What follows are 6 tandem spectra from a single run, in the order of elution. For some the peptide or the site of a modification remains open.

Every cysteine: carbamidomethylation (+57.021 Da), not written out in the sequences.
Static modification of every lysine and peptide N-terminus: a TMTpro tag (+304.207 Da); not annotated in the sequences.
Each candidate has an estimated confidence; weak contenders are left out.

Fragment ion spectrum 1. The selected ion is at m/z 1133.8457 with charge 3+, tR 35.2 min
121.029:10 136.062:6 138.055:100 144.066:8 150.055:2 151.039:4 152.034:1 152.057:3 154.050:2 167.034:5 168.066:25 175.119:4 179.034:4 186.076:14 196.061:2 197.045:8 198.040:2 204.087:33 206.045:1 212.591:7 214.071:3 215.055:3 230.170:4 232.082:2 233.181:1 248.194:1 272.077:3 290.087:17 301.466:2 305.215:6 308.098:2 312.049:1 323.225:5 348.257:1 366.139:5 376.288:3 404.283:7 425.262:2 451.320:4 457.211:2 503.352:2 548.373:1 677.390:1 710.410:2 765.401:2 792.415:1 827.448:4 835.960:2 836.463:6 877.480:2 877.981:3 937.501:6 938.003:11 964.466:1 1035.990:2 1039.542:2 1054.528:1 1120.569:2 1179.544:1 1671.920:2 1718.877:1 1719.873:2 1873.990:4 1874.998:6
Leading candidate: VVN(+1726.59)STTGPGEHLR with an M+2 precursor [fairly confident]
Assigned peaks: [(138.055, "ox HexNAc fragment"), (144.066, "ox HexNAc fragment"), (168.066, "ox HexNAc-2H2O"), (175.119, "y1"), (186.076, "ox HexNAc-H2O"), (204.087, "ox HexNAc"), (290.087, "ox NeuGc-H2O"), (305.215, "intact tag"), (308.098, "ox NeuGc"), (366.139, "ox HexHexNAc"), (376.288, "a1"), (404.283, "b1"), (425.262, "y3"), (503.352, "b2"), (765.401, "y7"), (835.960, "Y0(2+)"), (836.463, "Y0(2+) iso1"), (937.501, "Y1(2+)"), (938.003, "Y1(2+) iso1"), (1054.528, "y10"), (1873.990, "Y1"), (1874.998, "Y1 iso1")]

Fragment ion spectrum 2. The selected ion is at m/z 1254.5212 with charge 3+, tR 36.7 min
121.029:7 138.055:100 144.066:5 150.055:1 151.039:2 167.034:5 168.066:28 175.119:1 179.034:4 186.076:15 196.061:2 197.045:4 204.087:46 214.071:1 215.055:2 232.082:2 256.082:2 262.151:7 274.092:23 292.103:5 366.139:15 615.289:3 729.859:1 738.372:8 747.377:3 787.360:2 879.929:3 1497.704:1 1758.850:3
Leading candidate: no peptide assigned

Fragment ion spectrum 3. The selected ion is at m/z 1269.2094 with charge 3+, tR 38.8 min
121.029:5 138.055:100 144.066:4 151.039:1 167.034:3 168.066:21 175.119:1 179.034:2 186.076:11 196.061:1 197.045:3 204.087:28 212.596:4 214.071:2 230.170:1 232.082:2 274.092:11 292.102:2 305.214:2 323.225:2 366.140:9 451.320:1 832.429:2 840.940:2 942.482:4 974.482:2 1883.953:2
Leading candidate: unknown

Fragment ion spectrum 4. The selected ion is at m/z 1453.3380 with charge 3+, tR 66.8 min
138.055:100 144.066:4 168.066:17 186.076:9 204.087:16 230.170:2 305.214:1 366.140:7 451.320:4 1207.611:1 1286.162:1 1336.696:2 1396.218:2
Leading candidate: no reliable match

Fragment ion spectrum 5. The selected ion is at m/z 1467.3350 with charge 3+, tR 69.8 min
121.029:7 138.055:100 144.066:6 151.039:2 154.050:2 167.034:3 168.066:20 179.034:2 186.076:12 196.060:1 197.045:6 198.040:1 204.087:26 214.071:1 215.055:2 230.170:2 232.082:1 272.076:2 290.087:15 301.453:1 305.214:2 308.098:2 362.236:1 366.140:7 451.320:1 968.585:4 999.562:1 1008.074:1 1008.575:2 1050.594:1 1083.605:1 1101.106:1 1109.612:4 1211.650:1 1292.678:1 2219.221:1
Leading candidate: GLNLTEDTYKPR, glycosylated (about 2385 Da of glycan, composition uncertain) [fairly confident]
Assigned peaks: [(138.055, "ox HexNAc fragment"), (144.066, "ox HexNAc fragment"), (168.066, "ox HexNAc-2H2O"), (186.076, "ox HexNAc-H2O"), (204.087, "ox HexNAc"), (305.214, "intact tag"), (362.236, "b1"), (366.140, "ox HexHexNAc"), (968.585, "y5"), (1008.074, "Y0(2+)"), (1008.575, "Y0(2+) iso1"), (1083.605, "y6"), (1109.612, "Y1(2+)")]

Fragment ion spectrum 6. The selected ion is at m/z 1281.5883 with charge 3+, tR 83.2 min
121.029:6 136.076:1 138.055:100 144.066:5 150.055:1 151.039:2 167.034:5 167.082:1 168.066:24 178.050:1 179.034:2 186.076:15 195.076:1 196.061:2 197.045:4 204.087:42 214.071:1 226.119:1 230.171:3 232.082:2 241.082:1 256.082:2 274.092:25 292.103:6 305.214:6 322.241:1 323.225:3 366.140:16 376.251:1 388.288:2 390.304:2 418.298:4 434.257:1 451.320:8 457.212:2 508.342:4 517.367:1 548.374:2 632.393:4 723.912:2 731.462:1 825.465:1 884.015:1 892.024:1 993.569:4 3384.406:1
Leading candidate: IVDVNLTSEGK with an N-glycan of about 2060 Da, composition not settled [fairly confident]
Assigned peaks: [(138.055, "ox HexNAc fragment"), (144.066, "ox HexNAc fragment"), (168.066, "ox HexNAc-2H2O"), (186.076, "ox HexNAc-H2O"), (204.087, "ox HexNAc"), (274.092, "ox NeuAc-H2O"), (292.103, "ox NeuAc"), (305.214, "intact tag"), (366.140, "ox HexHexNAc"), (390.304, "a1"), (418.298, "b1"), (451.320, "y1"), (508.342, "y2"), (517.367, "b2"), (632.393, "b3"), (731.462, "b4"), (825.465, "y5"), (892.024, "Y0(2+)"), (993.569, "Y1(2+)")]

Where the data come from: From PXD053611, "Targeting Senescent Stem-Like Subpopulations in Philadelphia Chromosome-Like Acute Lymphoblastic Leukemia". The material is from Mus musculus. Conditions of this sample: run type: fraction series; material: leukemia cells from xenograft; health: CRLF2-rearranged Ph-like B-cell acute lymphoblastic leukemia; treatment: ruxolitinib in vivo; extract: TiO2 phosphopeptide enrichment; mixed channels: ruxolitinib 0, 3, 7, 28, 56 days in two xenograft models; fraction: 19. Protease for the digest: trypsin. These are HCD spectra acquired on Q Exactive HF.